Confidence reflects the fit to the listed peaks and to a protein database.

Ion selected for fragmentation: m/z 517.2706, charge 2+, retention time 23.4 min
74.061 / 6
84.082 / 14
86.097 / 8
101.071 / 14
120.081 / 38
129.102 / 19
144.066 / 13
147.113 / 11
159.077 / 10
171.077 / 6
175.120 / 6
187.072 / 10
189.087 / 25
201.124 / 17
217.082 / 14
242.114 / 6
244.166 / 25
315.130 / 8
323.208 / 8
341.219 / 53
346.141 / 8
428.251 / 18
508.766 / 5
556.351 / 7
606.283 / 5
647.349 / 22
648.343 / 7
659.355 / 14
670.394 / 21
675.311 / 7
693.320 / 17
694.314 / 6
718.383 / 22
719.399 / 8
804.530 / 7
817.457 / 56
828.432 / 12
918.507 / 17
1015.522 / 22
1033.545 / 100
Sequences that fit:
  DTFNKSPPK (0.99)
Chemical formula: C46H72N12O15 | Calculated monoisotopic mass: 1032.5240 Da | Backbone bonds with an ion: 8 of 8 | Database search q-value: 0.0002 | Protein's organism: Homo sapiens | Precursor neutral mass: 1032.527 Da
Fragment ions: 74.061 imm. T, 84.082 imm. K-NH3, 120.081 imm. F, 129.102 y1-H2O+, 147.113 y1+, 189.087 a2+, 217.082 b2+, 244.166 y2+, 323.208 y3-H2O+, 341.219 y3+, 346.141 b3-H2O+, 428.251 y4+, 556.351 y5+, 606.283 b5+, 670.394 y6+, 675.311 b6-H2O+, 693.320 b6+, 817.457 y7+, 918.507 y8+

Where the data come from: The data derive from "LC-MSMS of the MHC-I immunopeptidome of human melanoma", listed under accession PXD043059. Species: Homo sapiens. The sample: extract: MHC class I immunoprecipitated peptides. Undigested sample; no protease applied. Acquisition was done on orbitrap.